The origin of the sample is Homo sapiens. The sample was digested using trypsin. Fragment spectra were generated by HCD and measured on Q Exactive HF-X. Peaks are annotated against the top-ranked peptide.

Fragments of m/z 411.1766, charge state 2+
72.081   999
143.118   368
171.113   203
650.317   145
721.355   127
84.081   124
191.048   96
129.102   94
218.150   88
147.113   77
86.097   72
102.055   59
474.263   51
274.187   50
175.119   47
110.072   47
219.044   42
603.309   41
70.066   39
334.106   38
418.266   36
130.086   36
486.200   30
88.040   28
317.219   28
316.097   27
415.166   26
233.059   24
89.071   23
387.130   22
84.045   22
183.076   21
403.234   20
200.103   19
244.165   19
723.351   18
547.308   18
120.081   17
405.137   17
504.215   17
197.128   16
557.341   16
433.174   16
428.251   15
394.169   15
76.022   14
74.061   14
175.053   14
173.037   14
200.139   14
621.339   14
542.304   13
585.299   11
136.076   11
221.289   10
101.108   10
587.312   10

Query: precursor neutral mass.
M = (m/z − 1.00728) × 2 = 820.339 Da.

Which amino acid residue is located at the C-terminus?
R = arginine.

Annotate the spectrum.
72.08  immonium V
84.05  immonium E-H2O
88.04  a1
102.06  immonium E
175.12  y1
191.05  a2
219.04  b2
274.19  y2
403.23  y3
474.26  y4
585.30  y5-H2O
603.31  y5

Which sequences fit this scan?
DCEAEVR
Probability correct: 0.99

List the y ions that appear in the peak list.
y1, y2, y3, y4 and y5.

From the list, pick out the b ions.
b2.

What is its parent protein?
Serine/threonine-protein phosphatase 2A 65 kDa regulatory subunit A alpha isoform (PPP2R1A, P30153), residues 293 to 299; number of other genes with the same peptide: 1.